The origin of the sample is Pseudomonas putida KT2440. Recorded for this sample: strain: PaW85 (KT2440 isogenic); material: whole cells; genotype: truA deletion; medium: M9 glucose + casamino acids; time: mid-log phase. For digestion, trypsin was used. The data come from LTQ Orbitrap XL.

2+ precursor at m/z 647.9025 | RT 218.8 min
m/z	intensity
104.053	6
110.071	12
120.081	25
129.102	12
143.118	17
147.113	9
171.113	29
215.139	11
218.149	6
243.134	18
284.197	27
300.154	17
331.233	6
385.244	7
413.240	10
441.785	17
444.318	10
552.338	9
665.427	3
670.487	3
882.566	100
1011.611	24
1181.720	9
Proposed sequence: LGIEPDLLLLAK
Posterior probability: 50%
Alternatives: LGLEPDLLLLAK - 50%
Precursor neutral mass: 1293.790 Da
Peak assignments (best match): y8 at 882.566, b2 at 171.113, b3 at 284.197, y9 at 1011.611, IE internal at 243.134, GIE internal at 300.154, a2 at 143.118, y8++ at 441.785, y1-H2O at 129.102, IE-CO internal at 215.139, y4 at 444.318, b4 at 413.240, PDLLL internal at 552.338, y11 at 1181.720, y1 at 147.113, a4 at 385.244, y2 at 218.149, y3 at 331.233, PDLLLL internal at 665.427, y6 at 670.487